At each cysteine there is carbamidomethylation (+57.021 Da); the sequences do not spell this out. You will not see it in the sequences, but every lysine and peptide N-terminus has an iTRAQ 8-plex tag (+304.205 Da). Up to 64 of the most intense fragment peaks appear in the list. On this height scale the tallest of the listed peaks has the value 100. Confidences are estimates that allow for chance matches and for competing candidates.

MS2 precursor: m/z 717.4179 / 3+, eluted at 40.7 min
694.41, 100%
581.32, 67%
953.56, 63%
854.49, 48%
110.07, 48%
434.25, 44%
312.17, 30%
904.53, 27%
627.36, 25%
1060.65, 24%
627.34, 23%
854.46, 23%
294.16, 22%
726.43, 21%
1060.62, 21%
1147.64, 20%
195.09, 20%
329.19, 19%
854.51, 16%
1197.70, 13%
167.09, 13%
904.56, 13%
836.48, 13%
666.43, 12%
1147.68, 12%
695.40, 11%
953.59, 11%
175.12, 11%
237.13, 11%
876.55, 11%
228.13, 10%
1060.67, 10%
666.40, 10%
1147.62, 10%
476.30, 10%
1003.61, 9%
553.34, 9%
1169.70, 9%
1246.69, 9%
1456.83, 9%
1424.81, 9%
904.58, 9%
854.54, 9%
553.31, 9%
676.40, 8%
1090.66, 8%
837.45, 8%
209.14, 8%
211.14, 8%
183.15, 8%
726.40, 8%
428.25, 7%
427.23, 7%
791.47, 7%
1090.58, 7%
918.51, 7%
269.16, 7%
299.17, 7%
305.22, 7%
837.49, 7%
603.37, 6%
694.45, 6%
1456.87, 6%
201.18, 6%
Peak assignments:
y1+ +R 175.12
y3+ +PG 329.19
y6+ +AQV 627.36
y7+ +V 726.43
y8+ +Q 854.49
y9+ +V 953.56
y11+ +GH 1147.64
y12+ +V 1246.69
y14+ +PL 1456.83
b1+ +E 434.25
b2+ +F 581.32
b3+ +L 694.41
b4+ +P 791.47
b5+ +L 904.53
b6+ +V 1003.61
b7+ +G 1060.62
b8+ +H 1197.70
b10+ +VQ 1424.81
y3-NH3+ 312.17
y8-NH3+ 837.45
b3-H2O+ 676.40
a3+ 666.40
a5+ 876.55
a8+ 1169.70
GH-CO internal 167.09
GH internal 195.09
HV-CO internal 209.14
LP internal 211.14
VQ internal 228.13
HV internal 237.13
VGH internal 294.16
QVAQ internal 427.23
PLVGHV internal 603.37
H immonium 110.07
Potential peptides:
1. EFLPLVGHVQVAQVPGR, 0.99
Modifications: only the fixed ones; Theoretical neutral mass: 2149.2315 Da; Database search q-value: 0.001; Taxon: Felis catus

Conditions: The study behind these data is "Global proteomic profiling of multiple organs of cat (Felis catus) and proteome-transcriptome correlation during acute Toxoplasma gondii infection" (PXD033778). The analysed material came from Felis catus. Recorded for this sample: time: 7 days post-infection. The protease here was trypsin. These spectra were measured on TripleTOF 5600.